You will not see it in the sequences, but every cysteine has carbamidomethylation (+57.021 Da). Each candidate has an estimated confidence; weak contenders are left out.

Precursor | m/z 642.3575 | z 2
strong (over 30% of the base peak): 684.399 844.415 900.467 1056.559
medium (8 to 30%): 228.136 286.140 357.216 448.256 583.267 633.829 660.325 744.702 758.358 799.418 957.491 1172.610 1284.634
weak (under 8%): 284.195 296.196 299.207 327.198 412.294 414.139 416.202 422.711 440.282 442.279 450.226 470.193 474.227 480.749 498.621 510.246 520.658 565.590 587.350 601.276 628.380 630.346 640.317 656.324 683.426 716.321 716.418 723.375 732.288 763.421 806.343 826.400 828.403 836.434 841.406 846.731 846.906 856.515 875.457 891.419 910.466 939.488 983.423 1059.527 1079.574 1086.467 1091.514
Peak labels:
844.42 → y8
1056.56 → y10
660.33 → y6
957.49 → y9
633.83 → precursor-NH3++
228.14 → b3
448.26 → y4
836.43 → b9
440.28 → b5
284.20 → internal AVL
875.46 → b10-H2O
299.21 → a4
826.40 → y8-H2O
939.49 → y9-H2O
422.71 → y8++
327.20 → b4
Peptide: VGAVLPSPDGPFK [90%]
Molecular formula: C60H94N14O17; Monoisotopic mass: 1282.6921 Da; Matched intensity: 40%; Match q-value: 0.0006; Precursor neutral mass: 1282.700 Da

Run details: The digestion used trypsin. Mass spectrometer used: timsTOF Pro.